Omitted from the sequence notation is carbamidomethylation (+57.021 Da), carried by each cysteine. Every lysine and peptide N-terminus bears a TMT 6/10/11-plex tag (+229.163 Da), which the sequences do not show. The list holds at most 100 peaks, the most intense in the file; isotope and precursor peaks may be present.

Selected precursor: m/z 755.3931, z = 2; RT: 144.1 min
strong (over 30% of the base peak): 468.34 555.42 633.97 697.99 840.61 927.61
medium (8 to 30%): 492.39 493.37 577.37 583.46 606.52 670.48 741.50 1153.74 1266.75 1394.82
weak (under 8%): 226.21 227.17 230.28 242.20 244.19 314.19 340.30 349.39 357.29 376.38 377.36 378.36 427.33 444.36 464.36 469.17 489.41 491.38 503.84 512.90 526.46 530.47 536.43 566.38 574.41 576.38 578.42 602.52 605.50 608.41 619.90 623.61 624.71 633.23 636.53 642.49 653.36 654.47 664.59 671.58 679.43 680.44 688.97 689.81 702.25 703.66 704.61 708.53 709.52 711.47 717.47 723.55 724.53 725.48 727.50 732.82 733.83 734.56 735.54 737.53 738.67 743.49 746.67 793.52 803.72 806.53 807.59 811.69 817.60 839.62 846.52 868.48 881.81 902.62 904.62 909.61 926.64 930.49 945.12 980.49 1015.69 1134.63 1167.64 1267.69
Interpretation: NFSYVSPELQP (confident)
Modified residues: only the fixed ones
Calculated mass: 1508.7714 Da
Precursor mass error: +0.2 ppm
Cleavages seen: 8 of 10
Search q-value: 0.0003
Protein match: Protein kinase C eta type (PRKCH, P24723)
Location: 673-683
Species: Homo sapiens
Observed mass: 1508.772 Da
Residues whose order the peaks leave open: N1-F2, P7-E8
Ions assigned: 244.19 is y2+; 583.46 is y5+; 670.48 is y6+; 491.38 is b2+; 578.42 is b3+; 741.50 is b4+; 840.61 is b5+; 927.61 is b6+; 1153.74 is b8+; 1266.75 is b9+; 1394.82 is b10+; 227.17 is y2-NH3+; 340.30 is y3-NH3+; 468.34 is y4-H2O+; 723.55 is b4-H2O+; 909.61 is b6-H2O+; 746.67 is precursor-H2O++; 469.17 is y4-H2O+ 13C; 671.58 is y6+ 13C; 1267.69 is b9+ 13C

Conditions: The sample was obtained from Homo sapiens. Sample conditions: run type: fraction series; strain: Jurkat; material: cells; health: T-cell acute lymphoblastic leukemia cell line; time: 4 hours; tmt channels: vehicle (DMSO) x3, ALV1 1 µM, ALV2 1 µM; fraction: 18. For digestion, trypsin was used. Instrument used: Orbitrap Fusion Lumos. Fragmentation used: CID. Low-resolution MS/MS; allow 0.5 m/z on fragment masses.